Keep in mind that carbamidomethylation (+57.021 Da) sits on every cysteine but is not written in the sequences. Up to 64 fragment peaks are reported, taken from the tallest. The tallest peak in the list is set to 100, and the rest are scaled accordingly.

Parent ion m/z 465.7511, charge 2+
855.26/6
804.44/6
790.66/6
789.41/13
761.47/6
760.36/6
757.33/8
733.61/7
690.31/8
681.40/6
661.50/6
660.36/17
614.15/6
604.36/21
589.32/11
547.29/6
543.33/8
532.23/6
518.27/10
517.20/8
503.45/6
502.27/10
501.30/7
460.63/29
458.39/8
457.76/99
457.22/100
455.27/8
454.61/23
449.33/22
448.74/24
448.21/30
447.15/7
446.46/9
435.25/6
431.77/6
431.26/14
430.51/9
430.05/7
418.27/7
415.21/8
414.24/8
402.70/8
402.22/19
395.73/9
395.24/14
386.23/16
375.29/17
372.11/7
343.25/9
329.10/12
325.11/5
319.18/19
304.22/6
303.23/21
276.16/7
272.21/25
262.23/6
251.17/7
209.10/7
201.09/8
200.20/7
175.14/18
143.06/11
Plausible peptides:
- VATASASPAR (0.55)
- RLCSAPAR (0.25)
Neutral mass: 929.488 Da
Peak identities (top candidate): 143.06 -> a2, 175.14 -> y1, 272.21 -> b3, 343.25 -> y3 or b4, 430.51 -> y4 or b5, 457.22 -> precursor-H2O^2

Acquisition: The specimen is from Prymnesium parvum. Recorded for this sample: strain: 12B1; material: lyophilized cell pellet; extract: tryptic peptides (urea/SDS lysate). The sample was digested using trypsin. Instrument: Orbitrap Fusion (fragmentation by CID). Expect fragment mass errors of up to 0.5 m/z.